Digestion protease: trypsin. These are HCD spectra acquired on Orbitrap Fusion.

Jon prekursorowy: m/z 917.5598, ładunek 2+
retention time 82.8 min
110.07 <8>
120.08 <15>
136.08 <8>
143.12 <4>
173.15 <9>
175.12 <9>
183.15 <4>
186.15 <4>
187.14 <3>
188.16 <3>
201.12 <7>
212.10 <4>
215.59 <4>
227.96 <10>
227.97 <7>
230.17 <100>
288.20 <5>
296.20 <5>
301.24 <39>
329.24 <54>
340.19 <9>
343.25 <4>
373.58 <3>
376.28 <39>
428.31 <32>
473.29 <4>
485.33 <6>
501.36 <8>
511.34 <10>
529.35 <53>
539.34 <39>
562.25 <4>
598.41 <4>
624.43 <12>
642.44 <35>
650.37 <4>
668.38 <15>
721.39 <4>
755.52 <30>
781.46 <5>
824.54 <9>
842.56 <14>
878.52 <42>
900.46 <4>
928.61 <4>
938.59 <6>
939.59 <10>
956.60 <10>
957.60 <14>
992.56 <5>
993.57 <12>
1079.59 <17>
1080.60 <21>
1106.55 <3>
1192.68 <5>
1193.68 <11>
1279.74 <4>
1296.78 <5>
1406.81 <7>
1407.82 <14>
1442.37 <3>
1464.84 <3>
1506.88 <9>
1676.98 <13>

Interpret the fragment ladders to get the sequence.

The 2+ precursor at m/z 917.5598 corresponds to a neutral mass of 1833.105 Da.

In the y series, reading runs from the C-terminus and begins at water plus a proton (19.018):
y1 376.28: +357.26 = K(+229.16)
y2 539.34: +163.06 = Y
y3 668.38: +129.04 = a gap consistent with E
y4 781.46: +113.08 = L/I
y5 878.52: +97.06 = P
y6 992.56: +114.04 = N
y7 1079.59: +87.03 = S
y8 1192.68: +113.09 = L/I
y10 1406.81: +214.13 = tentatively L/I + T, order unknown
MH+ - last y ion: 427.30 = a gap consistent with V + V, after taking off the terminal +229.16

b ions in order from the N-terminus, measured from a proton (1.007):
b1 329.24: +328.23 = V with the terminal +229.16
b2 428.31: +99.07 = V
b3 529.35: +101.04 = T
b4 642.44: +113.09 = L/I
b5 755.52: +113.08 = L/I
b6 842.56: +87.04 = S
b7 956.60: +114.04 = N

Putting the steps together: [TMT6plex]-VVTLLSNPL{129.04}YK[TMT6plex]. This is not a full sequence. L = Leu or Ile.

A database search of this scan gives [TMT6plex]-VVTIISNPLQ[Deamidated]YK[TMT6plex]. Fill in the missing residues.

- Q[Deamidated]: calculated 129.043, observed 129.04
Its calculated mass is 1833.102 Da, and the precursor gives 1833.105.

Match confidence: high
Annotation:
| m/z | ion |
|---|---|
| 376.28 | y(1) |
| 539.34 | y(2) |
| 668.38 | y(3) |
| 781.46 | y(4) |
| 878.52 | y(5) |
| 992.56 | y(6) |
| 1079.59 | y(7) |
| 1192.68 | y(8) |
| 1406.81 | y(10) |
| 329.24 | b(1) |
| 428.31 | b(2) |
| 529.35 | b(3) |
| 642.44 | b(4) |
| 755.52 | b(5) |
| 842.56 | b(6) |
| 956.60 | b(7) |
| 650.37 | y(3)-18 |
| 511.34 | b(3)-18 |
| 624.43 | b(4)-18 |
| 824.54 | b(6)-18 |
| 938.59 | b(7)-18 |
| 301.24 | a(1) |
| 501.36 | a(3) |
| 928.61 | a(7) |
| 201.12 | int. VT |
| 212.10 | int. NP |
| 340.19 | int. PLQ[Deamidated] |
| 136.08 | imm Y |
| 230.17 | tag ion |
| 1080.60 | y(7) 13C |